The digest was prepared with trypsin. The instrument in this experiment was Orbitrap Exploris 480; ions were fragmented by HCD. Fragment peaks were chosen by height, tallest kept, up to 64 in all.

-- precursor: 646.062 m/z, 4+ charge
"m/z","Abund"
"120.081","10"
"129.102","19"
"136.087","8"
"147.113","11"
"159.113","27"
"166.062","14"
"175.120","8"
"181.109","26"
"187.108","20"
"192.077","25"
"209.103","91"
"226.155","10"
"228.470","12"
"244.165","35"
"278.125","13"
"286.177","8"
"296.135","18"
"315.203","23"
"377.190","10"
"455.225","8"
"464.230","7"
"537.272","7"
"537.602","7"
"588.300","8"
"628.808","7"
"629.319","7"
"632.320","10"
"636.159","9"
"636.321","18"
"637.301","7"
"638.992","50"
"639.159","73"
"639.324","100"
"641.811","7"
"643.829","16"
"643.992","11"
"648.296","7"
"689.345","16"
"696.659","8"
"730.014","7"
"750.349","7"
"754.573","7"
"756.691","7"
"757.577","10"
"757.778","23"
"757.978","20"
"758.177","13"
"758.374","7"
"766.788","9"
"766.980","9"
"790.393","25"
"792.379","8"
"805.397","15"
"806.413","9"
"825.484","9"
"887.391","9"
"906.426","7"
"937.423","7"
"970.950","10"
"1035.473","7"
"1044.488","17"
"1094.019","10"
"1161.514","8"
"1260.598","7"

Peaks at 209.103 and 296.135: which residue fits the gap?
Here the gap is 87.032, a match for serine (S) with its residue mass of 87.032.

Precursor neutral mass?
The expression (m/z − 1.00728) × 4 evaluates to 2580.219 Da.

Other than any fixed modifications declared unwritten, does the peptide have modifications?
No, none to report.

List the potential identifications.
AHSVVFESDGPRGSEVHTTSADAPK 0.99

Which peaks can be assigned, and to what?
immonium F (120.081), y1-H2O (129.102), y1 (147.113), a2 (181.109), b2 (209.103), y2-H2O (226.155), y2 (244.165), b3-H2O (278.125), int. SVV (286.177), b3 (296.135), y3 (315.203), b4-H2O (377.190), y9-H2O 2+ (455.225), y9 2+ (464.230), y16 3+ (537.272), y16 3+ isotope (537.602), y6 (588.300), b12 2+ (641.811), y7 (689.345), y20 3+ (696.659), y8 (790.393), y16 2+ (805.397), y18 2+ (906.426), y19 2+ (970.950), y20-H2O 2+ (1035.473), y20 2+ (1044.488), y21 2+ (1094.019)

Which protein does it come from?
Zinc finger protein 516 (ZNF516, Q92618), residues 1119 to 1143.

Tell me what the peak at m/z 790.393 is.
m/z 790.393 is labelled y8, which refers to the last 8 residues (TTSADAPK), charge 1+.

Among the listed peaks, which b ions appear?
b2, b3 and b12.

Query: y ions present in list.
y1, y2, y3, y6, y7, y8, y9, y16, y18, y19, y20 and y21.